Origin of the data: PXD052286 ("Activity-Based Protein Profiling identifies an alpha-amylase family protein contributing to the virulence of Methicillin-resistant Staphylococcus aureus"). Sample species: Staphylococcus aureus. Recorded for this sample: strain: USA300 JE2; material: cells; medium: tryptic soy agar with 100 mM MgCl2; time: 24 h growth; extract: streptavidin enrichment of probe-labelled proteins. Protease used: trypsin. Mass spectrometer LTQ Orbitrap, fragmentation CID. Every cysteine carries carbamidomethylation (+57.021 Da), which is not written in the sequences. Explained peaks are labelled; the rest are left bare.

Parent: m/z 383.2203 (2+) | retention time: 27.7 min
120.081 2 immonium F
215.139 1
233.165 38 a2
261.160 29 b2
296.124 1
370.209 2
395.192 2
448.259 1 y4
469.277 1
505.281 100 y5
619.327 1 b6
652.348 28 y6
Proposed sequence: IFGGIMK - confident, 99%
Molecular formula: C36H60N8O8S | Calculated monoisotopic mass: 764.4255 Da | Precursor error: +0.7 ppm | Explained intensity: 96% | Backbone bonds with an ion: 4 of 6 | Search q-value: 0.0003 | Protein's organism: Staphylococcus aureus | Neutral mass: 764.426 Da